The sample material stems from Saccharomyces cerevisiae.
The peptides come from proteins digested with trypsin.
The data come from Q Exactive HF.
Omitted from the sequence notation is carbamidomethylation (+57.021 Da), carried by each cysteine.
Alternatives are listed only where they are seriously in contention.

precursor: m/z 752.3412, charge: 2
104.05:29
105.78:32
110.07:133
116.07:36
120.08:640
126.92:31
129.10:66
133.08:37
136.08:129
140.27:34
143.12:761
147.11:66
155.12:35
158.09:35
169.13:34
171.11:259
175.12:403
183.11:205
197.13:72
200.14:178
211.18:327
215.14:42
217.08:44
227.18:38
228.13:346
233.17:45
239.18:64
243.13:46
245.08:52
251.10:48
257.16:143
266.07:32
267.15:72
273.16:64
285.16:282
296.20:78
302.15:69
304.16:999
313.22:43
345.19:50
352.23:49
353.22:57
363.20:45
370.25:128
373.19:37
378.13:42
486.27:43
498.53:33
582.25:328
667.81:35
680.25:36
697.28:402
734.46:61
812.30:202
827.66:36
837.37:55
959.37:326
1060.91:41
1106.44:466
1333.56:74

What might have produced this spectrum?
1. GIGGIFFDDYDER	99%

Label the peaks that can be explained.
175.12 = y1, 304.16 = y2, 582.25 = y4, 697.28 = y5, 812.30 = y6, 959.37 = y7, 1106.44 = y8, 1333.56 = y11, 171.11 = b2, 228.13 = b3, 285.16 = b4, 158.09 = y1-NH3, 680.25 = y5-NH3, 143.12 = a2, 200.14 = a3, 257.16 = a4, 217.08 = int. DE-CO, 245.08 = int. DE, 378.13 = int. FDD, 120.08 = imm F, 136.08 = imm Y

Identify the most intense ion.
m/z 304.16 is identified as y2, representing the last 2 residues (ER), charge 1+.

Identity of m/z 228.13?
It is b3 at m/z 228.13: the first 3 residues (GIG), charge 1+.